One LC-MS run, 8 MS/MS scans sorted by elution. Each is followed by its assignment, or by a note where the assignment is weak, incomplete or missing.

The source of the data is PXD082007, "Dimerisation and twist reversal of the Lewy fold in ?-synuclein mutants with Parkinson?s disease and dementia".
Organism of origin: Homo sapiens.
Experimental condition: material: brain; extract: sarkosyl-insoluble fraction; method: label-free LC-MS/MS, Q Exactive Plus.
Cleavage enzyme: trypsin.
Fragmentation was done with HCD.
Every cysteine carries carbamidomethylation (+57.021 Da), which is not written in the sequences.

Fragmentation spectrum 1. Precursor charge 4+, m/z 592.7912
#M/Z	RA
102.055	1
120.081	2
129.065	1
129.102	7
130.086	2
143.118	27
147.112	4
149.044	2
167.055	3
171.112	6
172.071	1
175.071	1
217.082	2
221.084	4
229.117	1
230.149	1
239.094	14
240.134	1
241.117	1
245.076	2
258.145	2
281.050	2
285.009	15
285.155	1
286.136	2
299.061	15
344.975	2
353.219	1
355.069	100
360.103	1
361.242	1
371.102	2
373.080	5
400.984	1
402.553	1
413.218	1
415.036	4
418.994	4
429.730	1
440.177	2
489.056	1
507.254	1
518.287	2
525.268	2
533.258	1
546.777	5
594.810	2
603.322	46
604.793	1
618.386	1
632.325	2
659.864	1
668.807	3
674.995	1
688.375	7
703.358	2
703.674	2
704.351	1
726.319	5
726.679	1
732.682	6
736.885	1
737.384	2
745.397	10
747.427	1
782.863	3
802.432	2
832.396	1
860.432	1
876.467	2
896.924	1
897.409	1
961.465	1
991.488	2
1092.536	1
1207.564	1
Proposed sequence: GISSTKEVLDEDTDEEKETLK via the M+2 peak, firm
Modified residues: none | Calculated monoisotopic mass: 2365.1384 Da | Organism: Homo sapiens | Neutral mass: 2367.136 Da (M+2 peak) | Order taken from the database: G1-I2, S4-K6, K17-E18, T19-L20
Explained peaks:
ion	m/z
y1	147.112
y3	361.242
y5	618.386
y6	747.427
y7	876.467
y8	991.488
y9	1092.536
y9(2+)	546.777
y10	1207.564
y11(2+)	668.807
y12(2+)	726.319
y13(2+)	782.863
y14(2+)	832.396
y15(2+)	896.924
y18(3+)	703.674
y19(3+)	732.682
b2	171.112
b3	258.145
b7	703.358
b8	802.432
y1-H2O	129.102
y1-NH3	130.086
y7-H2O(2+)	429.730
b3-H2O	240.134
b10-NH3(2+)	507.254
a2	143.118
a3	230.149
internal DED	360.103
imm(E)	102.055

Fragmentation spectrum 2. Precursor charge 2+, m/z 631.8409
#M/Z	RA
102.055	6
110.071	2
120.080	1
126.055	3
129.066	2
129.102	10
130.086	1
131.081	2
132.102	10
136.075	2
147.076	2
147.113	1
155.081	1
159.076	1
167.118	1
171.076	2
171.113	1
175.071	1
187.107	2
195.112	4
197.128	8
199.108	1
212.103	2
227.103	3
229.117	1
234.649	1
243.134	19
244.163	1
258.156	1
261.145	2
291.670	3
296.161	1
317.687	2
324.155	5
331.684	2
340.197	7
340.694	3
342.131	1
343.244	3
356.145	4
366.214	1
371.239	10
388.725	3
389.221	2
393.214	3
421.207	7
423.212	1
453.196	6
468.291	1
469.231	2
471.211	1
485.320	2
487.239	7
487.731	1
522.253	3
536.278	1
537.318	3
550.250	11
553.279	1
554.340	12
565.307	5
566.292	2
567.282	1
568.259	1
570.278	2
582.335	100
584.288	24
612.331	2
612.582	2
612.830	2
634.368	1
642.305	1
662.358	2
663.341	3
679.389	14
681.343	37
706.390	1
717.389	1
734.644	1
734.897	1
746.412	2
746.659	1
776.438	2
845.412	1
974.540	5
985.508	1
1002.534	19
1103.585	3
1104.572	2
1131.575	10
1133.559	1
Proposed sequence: RTLPNPPPEEI, firm
Modified residues: none | Calculated monoisotopic mass: 1261.6667 Da | Error: +0.5 ppm | Organism: Homo sapiens | Neutral mass: 1261.667 Da | Termini: one end was not made by the enzyme | Order taken from the database: R1-T2, P8-E9
Explained peaks:
ion	m/z
y1	132.102
y2	261.145
y4	487.239
y5	584.288
y6	681.343
b2	258.156
b3	371.239
b4	468.291
b5	582.335
b5(2+)	291.670
b6	679.389
b6(2+)	340.197
b7	776.438
b7(2+)	388.725
b9	1002.534
b10	1131.575
b10(2+)	566.292
y2-H2O	243.134
y4-H2O	469.231
b5-NH3	565.307
b6-NH3	662.358
b6-NH3(2+)	331.684
b9-NH3	985.508
a3	343.244
a5	554.340
a9	974.540
a10	1103.585
internal PP-CO	167.118
internal PP	195.112
internal PE-CO	199.108
internal PN	212.103
internal PE	227.103
internal PPE	324.155
internal PEE	356.145
internal PPPE	421.207
internal PPEE	453.196
internal PPPEE	550.250
imm(E)	102.055

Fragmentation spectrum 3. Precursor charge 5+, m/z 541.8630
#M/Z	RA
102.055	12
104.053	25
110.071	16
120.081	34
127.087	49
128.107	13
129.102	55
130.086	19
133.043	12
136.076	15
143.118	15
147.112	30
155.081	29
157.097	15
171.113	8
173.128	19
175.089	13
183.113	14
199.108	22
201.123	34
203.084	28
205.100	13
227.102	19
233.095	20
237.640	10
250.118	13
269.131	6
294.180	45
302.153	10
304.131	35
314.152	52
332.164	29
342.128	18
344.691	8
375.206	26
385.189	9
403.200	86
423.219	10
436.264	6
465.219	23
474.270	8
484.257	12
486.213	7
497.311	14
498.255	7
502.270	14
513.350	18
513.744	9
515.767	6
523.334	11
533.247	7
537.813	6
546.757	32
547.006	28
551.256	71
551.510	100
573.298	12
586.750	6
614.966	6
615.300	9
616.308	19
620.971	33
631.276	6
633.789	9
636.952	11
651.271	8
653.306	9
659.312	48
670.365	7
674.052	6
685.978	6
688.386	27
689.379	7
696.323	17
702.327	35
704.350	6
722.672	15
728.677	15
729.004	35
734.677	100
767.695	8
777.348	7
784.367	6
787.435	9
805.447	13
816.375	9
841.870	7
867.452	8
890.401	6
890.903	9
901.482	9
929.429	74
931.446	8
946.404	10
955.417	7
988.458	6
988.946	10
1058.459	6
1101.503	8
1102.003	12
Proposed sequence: VTMAVPEDLREACSNENVHKEFK via the M+2 peak, firm
Modified residues: only the fixed ones | Calculated monoisotopic mass: 2702.2792 Da | Organism: Homo sapiens | Neutral mass: 2704.279 Da (M+2 peak) | Order taken from the database: V1-T2, L9-A12, S14-N15, H19-K20
Explained peaks:
ion	m/z
y1	147.112
y2	294.180
y3	423.219
y5	688.386
y5(2+)	344.691
y6	787.435
y7	901.482
y8(2+)	515.767
y10(2+)	616.308
y11(2+)	696.323
y15(3+)	620.971
y16(2+)	988.458
y16(3+)	659.312
y17(3+)	702.327
y18(2+)	1101.503
y18(3+)	734.677
y19(3+)	767.695
b2	201.123
b3	332.164
b4	403.200
b5	502.270
y1-H2O	129.102
y1-NH3	130.086
y5-H2O	670.365
b2-H2O	183.113
b3-H2O	314.152
b4-H2O	385.189
b5-H2O	484.257
a2	173.128
a4	375.206
a5	474.270
internal AV-CO	143.118
internal AV	171.113
internal MA-CO	175.089
internal PE-CO	199.108
internal MA	203.084
internal TM-CO	205.100
internal PE	227.102
internal TM	233.095
internal MAV	302.153
internal TMA	304.131
internal PED	342.128
imm(E)	102.055
imm(M)	104.053
imm(H)	110.071
imm(F)	120.081
imm(C(cam))	133.043
y18(2+) 13C	1102.003

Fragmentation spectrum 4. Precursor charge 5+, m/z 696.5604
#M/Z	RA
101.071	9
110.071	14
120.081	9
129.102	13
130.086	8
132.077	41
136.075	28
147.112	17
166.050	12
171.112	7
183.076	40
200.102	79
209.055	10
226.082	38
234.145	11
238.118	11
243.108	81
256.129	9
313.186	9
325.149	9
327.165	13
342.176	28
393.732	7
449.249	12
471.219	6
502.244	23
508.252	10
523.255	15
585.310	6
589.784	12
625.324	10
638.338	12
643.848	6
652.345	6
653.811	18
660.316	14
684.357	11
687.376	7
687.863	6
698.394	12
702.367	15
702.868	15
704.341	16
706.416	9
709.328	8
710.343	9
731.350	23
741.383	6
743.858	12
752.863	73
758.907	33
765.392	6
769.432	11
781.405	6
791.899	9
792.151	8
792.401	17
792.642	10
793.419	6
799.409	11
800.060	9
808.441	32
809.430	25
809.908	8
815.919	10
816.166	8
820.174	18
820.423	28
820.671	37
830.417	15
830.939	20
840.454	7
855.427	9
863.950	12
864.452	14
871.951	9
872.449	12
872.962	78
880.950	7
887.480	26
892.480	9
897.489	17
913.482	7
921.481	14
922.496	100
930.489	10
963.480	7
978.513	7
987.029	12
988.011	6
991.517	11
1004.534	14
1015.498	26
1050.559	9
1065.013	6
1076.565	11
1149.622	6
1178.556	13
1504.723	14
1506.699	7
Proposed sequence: AQIVRSNQPSPAVHSSTVIPTGAYGQVAHSMASK via the M+2 peak, firm
Modified residues: none | Calculated monoisotopic mass: 3475.7630 Da | Organism: Homo sapiens | Neutral mass: 3477.766 Da (M+2 peak) | Order taken from the database: A1-Q2, V4-N7, P9-S10, P11-V13, H14-T17, G22-A23, G25-Q26, S30-A32
Explained peaks:
ion	m/z
y1	147.112
y2	234.145
y5	523.255
y6	660.316
y7	731.350
y8	830.417
y10	1015.498
y10(2+)	508.252
y11	1178.556
y11(2+)	589.784
y13(2+)	653.811
y14(2+)	704.341
y15	1504.723
y15(2+)	752.863
y15(3+)	502.244
y21(2+)	1065.013
y21(3+)	710.343
y24(3+)	799.409
b2	200.102
b3	313.186
b7	769.432
b8	897.489
b8(2+)	449.249
b17(2+)	880.950
b18(2+)	930.489
b19(2+)	987.029
y1-H2O	129.102
y1-NH3	130.086
y15-H2O(2+)	743.858
b2-NH3	183.076
b17-H2O(2+)	871.951
b17-NH3(2+)	872.449
b18-H2O(2+)	921.481
b19-NH3(2+)	978.513
internal SPA-H2O	238.118
internal SPA	256.129
internal PTGA	327.165
imm(Q)	101.071
imm(H)	110.071
imm(Y)	136.075

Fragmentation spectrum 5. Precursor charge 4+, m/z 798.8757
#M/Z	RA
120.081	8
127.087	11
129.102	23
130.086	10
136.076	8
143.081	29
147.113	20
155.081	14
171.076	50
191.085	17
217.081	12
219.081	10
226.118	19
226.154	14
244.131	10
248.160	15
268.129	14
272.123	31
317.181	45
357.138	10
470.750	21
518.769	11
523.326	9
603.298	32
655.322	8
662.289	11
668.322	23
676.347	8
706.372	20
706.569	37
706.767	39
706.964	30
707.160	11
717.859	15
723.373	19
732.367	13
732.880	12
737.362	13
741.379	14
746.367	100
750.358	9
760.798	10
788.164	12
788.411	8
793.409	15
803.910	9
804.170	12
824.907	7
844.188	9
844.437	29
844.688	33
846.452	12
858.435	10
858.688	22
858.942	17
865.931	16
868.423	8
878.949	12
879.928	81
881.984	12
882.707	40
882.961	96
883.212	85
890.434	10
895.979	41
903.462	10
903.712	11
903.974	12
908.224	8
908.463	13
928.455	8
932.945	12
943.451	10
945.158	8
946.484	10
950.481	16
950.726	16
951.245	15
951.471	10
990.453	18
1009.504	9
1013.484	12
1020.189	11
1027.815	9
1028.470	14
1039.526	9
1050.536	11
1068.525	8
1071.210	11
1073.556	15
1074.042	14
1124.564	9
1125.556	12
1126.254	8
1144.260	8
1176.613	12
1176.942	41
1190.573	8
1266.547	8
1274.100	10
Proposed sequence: SMSDPKPLSPTADESSRAPFQYTEGYTTK via the M+1 peak, good
Modified residues: none | Calculated monoisotopic mass: 3190.4765 Da | Organism: Homo sapiens | Neutral mass: 3191.474 Da (M+1 peak) | Order taken from the database: S1-M2, S3-S9, P10-A12, S16-T27
Explained peaks:
ion	m/z
y1	147.113
y2	248.160
y14(2+)	824.907
y15(2+)	868.423
y16(2+)	932.945
y17(2+)	990.453
y20(3+)	750.358
b2	219.081
b9	943.451
y1-H2O	129.102
y1-NH3	130.086
a2	191.085
imm(F)	120.081
imm(Y)	136.076

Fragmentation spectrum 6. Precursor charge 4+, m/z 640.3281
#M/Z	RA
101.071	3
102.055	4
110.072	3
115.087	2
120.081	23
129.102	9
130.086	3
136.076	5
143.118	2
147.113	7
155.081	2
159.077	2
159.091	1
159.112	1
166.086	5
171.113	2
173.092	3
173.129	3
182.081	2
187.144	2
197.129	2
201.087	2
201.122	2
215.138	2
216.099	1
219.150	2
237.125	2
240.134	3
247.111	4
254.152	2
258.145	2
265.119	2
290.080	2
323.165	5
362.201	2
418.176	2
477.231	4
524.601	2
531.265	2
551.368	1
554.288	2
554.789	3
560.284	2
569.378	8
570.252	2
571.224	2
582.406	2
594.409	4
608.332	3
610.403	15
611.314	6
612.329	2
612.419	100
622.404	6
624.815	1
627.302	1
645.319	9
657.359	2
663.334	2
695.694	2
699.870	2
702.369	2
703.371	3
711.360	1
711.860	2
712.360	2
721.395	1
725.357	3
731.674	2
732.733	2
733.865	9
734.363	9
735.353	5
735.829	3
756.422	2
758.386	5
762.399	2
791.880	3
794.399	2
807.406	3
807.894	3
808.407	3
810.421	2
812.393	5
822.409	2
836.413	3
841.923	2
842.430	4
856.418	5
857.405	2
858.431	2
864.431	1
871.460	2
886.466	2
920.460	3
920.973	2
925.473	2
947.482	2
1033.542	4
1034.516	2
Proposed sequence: EAVCEKLIFPERIDPNPADSQK via the M+2 peak, good; EAVCEKLIFPERIDPN[Deamidated]PADSQK via the M+1 peak, speculative
Modified residues: only the fixed ones | Calculated monoisotopic mass: 2555.2690 Da | Organism: Homo sapiens | Neutral mass: 2557.283 Da (M+2 peak) | Order taken from the database: E1-A2, V3-I8, P10-D14, P15-N16, P17-A18, S20-Q21
Explained peaks for the leading candidate:
ion	m/z
y1	147.113
y3	362.201
y4	477.231
y6	645.319
y6(2+)	323.165
y8	856.418
y13(2+)	733.865
y14(2+)	807.406
b2	201.087
y1-H2O	129.102
y1-NH3	130.086
y2-NH3	258.145
y6-H2O	627.302
y13-NH3(2+)	725.357
b5-H2O	571.224
b7-H2O	812.393
b8-H2O	925.473
b14-H2O(2+)	841.923
b14-NH3(2+)	842.430
b16-H2O(2+)	947.482
a1	102.055
a2	173.092
internal CEK	418.176
internal PERID	611.314
imm(Q)	101.071
imm(F)	120.081
y13(2+) 13C	734.363

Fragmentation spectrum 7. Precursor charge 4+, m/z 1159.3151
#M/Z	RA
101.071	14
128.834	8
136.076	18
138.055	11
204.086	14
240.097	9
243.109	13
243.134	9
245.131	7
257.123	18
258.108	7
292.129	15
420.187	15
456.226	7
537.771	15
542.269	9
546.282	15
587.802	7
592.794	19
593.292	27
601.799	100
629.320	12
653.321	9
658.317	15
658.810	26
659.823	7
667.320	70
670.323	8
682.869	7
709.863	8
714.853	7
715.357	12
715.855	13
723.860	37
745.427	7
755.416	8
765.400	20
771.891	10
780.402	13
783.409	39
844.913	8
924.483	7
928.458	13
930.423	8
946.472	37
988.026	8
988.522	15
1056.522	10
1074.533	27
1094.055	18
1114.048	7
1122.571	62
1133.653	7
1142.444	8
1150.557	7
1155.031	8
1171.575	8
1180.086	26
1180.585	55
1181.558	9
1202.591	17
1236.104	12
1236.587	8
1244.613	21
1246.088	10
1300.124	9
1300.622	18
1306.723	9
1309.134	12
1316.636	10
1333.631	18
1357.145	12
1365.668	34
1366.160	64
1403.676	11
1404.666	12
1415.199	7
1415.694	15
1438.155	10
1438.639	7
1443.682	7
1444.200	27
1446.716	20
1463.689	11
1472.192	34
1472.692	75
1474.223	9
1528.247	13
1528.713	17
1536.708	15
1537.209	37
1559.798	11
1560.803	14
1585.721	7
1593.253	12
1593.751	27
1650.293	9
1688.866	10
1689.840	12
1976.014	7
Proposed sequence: EQQRQIYQQMLLEGGVNQ[Deamidated]EDGPDQQQNLTEQFLNRSIQK via the M+2 peak, tentative; EQQRQIYQQMLLEGGVN[Deamidated]QEDGPDQQQNLTEQFLNRSIQK via the M+2 peak, speculative
Organism: Homo sapiens | Neutral mass: 4633.231 Da (M+2 peak)
Explained peaks for the leading candidate:
ion	m/z
y6	745.427
y9	1133.653
y16(2+)	988.026
y18(2+)	1094.055
y19(2+)	1122.571
y20(2+)	1180.086
y21(2+)	1244.613
y22(2+)	1309.134
y23(2+)	1366.160
y24(2+)	1415.694
y25(2+)	1444.200
y26(2+)	1472.692
y27(2+)	1537.209
y28(2+)	1593.751
y29(2+)	1650.293
b2	258.108
b4	542.269
b5	670.323
b6	783.409
b7	946.472
b8	1074.533
b8(2+)	537.771
b9	1202.591
b9(2+)	601.799
b10	1333.631
b10(2+)	667.320
b11	1446.716
b11(2+)	723.860
b12	1559.798
b12(2+)	780.402
b13	1688.866
b13(2+)	844.913
y19-NH3(2+)	1114.048
y20-NH3(2+)	1171.575
y21-NH3(2+)	1236.104
y22-H2O(2+)	1300.124
y22-NH3(2+)	1300.622
y23-H2O(2+)	1357.145
y26-H2O(2+)	1463.689
y27-H2O(2+)	1528.247
y27-NH3(2+)	1528.713
b2-H2O	240.097
b6-H2O	765.400
b7-H2O	928.458
b8-H2O	1056.522
b9-H2O(2+)	592.794
b9-NH3(2+)	593.292
b10-H2O(2+)	658.317
b10-NH3(2+)	658.810
b11-H2O(2+)	714.853
b11-NH3(2+)	715.357
b12-NH3(2+)	771.891
a6	755.416
internal QN	243.109
internal LE	243.134
internal ML	245.131
internal QQ	257.123
internal YQ	292.129
internal YQQ	420.187
imm(Q)	101.071
imm(Y)	136.076
b11-NH3(2+) 13C	715.855
y16(2+) 13C	988.522
y20(2+) 13C	1180.585
b12 13C	1560.803

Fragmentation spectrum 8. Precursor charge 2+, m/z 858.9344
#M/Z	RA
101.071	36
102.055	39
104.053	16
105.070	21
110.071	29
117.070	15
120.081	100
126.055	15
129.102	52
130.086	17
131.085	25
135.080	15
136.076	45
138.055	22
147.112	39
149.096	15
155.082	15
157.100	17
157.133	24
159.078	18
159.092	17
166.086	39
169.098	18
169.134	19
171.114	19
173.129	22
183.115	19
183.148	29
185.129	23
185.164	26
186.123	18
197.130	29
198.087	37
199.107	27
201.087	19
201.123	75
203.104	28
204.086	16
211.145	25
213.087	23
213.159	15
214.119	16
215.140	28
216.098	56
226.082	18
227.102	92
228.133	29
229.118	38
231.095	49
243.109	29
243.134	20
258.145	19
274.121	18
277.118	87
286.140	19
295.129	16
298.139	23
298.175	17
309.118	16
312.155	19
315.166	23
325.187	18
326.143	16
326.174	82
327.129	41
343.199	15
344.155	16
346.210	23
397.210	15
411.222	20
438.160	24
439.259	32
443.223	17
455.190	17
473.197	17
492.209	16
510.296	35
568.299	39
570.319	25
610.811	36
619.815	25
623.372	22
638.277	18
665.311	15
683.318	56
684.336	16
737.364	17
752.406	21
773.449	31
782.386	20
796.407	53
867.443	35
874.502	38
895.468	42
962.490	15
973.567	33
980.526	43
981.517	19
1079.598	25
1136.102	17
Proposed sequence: LAPEVLEDLVQNTEF, firm
Modified residues: none | Calculated monoisotopic mass: 1715.8618 Da | Error: -4.4 ppm | Organism: Homo sapiens | Neutral mass: 1715.854 Da | Termini: one end was not made by the enzyme | Order taken from the database: L1-A2, P3-E4, Q11-T13
Explained peaks:
ion	m/z
y1	166.086
y2	295.129
y5	638.277
b2	185.129
b4	411.222
b5	510.296
b6	623.372
b7	752.406
b8	867.443
b9	980.526
b10	1079.598
y2-H2O	277.118
y4-H2O	492.209
a2	157.133
imm(Q)	101.071
imm(E)	102.055
imm(F)	120.081